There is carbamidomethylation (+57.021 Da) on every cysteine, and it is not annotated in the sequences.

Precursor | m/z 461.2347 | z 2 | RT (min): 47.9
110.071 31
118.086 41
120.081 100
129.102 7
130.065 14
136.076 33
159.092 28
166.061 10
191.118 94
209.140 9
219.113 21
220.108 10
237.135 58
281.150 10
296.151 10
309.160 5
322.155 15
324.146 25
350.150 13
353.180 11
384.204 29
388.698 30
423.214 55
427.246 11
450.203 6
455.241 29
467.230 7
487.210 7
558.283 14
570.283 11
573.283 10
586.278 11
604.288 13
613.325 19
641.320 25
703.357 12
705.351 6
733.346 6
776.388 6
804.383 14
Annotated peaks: y1 +V (118.09); y2 +Y (281.15); y3 +W (467.23); y4 +H (604.29); y5 +V (703.36); b2 +AF (219.11); b4 +VH (455.24); b5 +W (641.32); b6 +Y (804.38); y4-18 (586.28); a2 (191.12); a4 (427.25); a5 (613.33); a6 (776.39); int VH-28 (209.14); int VH (237.14); int HW-28 (296.15); int WY-28 (322.16); int HW (324.15); int WY (350.15); int FVH (384.20); int VHW (423.21); int HWY (487.21); int FVHW (570.28); imm. H (110.07); imm. F (120.08); imm. Y (136.08); imm. W (159.09)
Proposed peptides: {"AFVHWYV": "98%"}
Chemical formula: C48H60N10O9
Calculated monoisotopic mass: 920.4545 Da
Precursor mass error: +0.4 ppm
Intensity explained: 85%
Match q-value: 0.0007
Observed mass: 920.455 Da
Peptide ends: one end was not made by the enzyme
Order not fixed by the main ion series: A1-F2

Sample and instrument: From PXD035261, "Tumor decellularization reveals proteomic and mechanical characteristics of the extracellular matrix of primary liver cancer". The sample comes from Homo sapiens. Digest: trypsin. Instrument used: Orbitrap Fusion Lumos. Fragmentation used: HCD.